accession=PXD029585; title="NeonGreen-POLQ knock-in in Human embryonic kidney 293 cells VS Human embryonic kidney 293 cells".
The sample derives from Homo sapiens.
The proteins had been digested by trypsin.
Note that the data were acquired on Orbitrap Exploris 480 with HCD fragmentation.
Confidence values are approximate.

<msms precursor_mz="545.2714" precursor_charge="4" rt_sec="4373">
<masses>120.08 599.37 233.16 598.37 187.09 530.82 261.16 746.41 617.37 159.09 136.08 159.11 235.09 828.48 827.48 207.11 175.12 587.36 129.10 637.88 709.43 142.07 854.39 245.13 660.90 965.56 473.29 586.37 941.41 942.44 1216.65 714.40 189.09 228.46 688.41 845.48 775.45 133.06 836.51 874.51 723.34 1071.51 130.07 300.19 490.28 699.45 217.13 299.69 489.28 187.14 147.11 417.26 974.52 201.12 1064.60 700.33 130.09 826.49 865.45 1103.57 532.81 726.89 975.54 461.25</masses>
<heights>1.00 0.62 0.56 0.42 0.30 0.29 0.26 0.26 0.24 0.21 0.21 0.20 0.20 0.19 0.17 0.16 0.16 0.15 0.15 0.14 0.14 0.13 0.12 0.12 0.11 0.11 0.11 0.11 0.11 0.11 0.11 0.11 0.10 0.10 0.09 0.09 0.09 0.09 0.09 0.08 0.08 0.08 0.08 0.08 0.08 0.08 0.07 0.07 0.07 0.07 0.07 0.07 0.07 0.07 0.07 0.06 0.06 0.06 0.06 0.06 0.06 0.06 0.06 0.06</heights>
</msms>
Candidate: MMSVYNHVLEEVESLNRK, 99%
Modifications: none | Formula: C93H152N26O30S2 | Explained intensity: 19% | Source protein: Integrator complex subunit 7 (INTS7, Q9NVH2) | Residues: 748-765 | Measured neutral mass: 2177.056 Da
What each peak is:
129.10 y1-18
130.09 y1-17
136.08 immonium Y
147.11 y1
235.09 a2
417.26 y3
617.37 y5
726.89 y12^2
746.41 y6
827.48 y7-18
845.48 y7
865.45 y14^2
974.52 y8
1103.57 y9
1216.65 y10